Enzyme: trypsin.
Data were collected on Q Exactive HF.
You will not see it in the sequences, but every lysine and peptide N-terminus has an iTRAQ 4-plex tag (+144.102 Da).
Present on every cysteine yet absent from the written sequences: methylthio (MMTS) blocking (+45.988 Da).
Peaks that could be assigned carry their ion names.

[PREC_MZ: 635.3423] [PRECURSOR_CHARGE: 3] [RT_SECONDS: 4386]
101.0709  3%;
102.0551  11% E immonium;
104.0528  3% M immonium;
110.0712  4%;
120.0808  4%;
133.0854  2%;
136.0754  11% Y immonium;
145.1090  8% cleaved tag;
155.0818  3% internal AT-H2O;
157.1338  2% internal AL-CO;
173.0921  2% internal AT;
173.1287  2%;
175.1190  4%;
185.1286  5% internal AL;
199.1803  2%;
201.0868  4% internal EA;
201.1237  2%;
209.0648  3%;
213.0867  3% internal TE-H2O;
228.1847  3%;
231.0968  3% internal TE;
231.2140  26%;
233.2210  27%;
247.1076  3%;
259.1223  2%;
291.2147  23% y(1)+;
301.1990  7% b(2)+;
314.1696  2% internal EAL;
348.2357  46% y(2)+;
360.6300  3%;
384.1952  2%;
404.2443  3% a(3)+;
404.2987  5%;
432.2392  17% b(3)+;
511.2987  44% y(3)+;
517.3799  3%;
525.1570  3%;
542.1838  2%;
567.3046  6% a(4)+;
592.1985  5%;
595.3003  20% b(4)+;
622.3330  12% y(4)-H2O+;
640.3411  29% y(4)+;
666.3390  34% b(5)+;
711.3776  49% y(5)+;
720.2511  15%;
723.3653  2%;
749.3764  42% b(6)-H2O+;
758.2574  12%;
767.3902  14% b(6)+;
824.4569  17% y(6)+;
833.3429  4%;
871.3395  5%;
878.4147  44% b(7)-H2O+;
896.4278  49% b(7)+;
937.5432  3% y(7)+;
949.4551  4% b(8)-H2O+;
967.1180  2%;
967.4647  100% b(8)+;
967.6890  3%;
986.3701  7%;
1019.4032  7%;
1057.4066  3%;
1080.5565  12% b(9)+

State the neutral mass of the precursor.
Subtract 1.00728 from the m/z and multiply the result by 3: 1903.005 Da.

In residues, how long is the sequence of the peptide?
The peptide has 15 residues.

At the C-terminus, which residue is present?
K, lysine.

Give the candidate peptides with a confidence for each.
1. GVMYATEALLAEYGK	99%

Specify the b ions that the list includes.
b2, b3, b4, b5, b6, b7, b8 and b9.